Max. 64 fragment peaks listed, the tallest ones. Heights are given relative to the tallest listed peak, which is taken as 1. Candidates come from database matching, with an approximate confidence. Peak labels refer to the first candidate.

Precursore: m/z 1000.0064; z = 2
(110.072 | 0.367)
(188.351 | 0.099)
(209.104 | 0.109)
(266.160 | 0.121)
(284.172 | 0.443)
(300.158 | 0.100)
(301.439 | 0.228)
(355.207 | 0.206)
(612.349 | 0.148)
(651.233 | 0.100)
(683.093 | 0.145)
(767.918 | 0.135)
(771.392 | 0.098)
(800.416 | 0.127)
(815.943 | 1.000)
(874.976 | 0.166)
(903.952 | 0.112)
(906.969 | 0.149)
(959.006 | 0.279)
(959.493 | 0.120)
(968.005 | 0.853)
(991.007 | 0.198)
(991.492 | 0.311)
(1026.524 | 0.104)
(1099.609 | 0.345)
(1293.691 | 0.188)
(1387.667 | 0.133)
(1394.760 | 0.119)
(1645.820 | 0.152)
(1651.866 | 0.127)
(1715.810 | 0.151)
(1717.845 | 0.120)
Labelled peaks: 284.172 -> y2+ +HK | 355.207 -> y3+ +A | 612.349 -> y6+ +SAV | 1099.609 -> y11+ | 1293.691 -> y13+ +GH | 1394.760 -> y14+ +T | 771.392 -> y15++ +M[+15.9949] | 906.969 -> y18++ +LTG | 300.158 -> b3+ +ADL | 1387.667 -> b14+ | 1715.810 -> b18+ | 266.160 -> y2-H2O+ | 874.976 -> y18-CH4SO++ | 968.005 -> precursor-CH4SO++ | 991.007 -> precursor-H2O++ | 991.492 -> precursor-NH3++ | 209.104 -> internal AH | 110.072 -> Imm-H
Interpretation: ADLTGM[+15.9949]TGHGGLFLSAVAHK - 0.90
Modified residues: oxidation on M6
Calculated monoisotopic mass: 1997.9993 Da
Mass error: -0.5 ppm
Intensity explained: 60%
Observed mass: 1997.998 Da
Order taken from the database: A1-D2, T4-G5, G8-H9, G10-L14, S15-V17, H19-K20

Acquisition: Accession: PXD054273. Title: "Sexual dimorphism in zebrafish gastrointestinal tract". Organism of origin: Danio rerio. Sample details: material: gastrointestinal tract. Proteolysis: trypsin. Precursors were fragmented using HCD; instrument: Q Exactive HF.